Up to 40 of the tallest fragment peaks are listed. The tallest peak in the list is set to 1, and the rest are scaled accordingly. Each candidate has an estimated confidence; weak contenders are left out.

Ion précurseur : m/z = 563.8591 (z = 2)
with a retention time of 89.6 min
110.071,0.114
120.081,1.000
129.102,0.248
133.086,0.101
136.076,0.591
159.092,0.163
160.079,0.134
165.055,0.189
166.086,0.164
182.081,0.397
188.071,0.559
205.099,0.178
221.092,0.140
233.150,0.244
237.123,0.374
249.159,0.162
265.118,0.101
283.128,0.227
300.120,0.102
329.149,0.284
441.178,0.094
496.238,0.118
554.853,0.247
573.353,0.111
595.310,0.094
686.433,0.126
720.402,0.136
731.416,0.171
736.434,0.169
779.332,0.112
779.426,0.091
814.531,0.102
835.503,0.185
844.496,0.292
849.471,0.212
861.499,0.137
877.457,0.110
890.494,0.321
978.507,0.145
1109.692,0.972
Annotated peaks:
554.853: parent-H2O++
205.099: y1
159.092: imm(W)
686.433: y5
573.353: y4
814.531: y6
Top hit: QAIKLLVRW, 90%
PTMs: none
Elemental formula: C54H91N15O11
Theoretical neutral mass: 1125.7022 Da
Precursor error: +1.2 ppm
Matched intensity: 10%
Backbone bonds with an ion: 4 of 8
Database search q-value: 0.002
Source protein: Sister chromatid cohesion protein PDS5 homolog A (PDS5A, Q29RF7)
Location: 837-845
Precursor neutral mass: 1125.704 Da
Residues whose order the peaks leave open: Q1-I3, L6-R8

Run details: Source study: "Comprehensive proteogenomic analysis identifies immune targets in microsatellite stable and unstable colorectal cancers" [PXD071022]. This one is from Homo sapiens. Recorded for this sample: material: primary tumor tissue (colon); clinical group: colorectal adenocarcinoma; extract: HLA class I peptides (W6/32 immunoprecipitation). No protease was used to prepare these peptides. For these measurements the instrument was Orbitrap Ascend.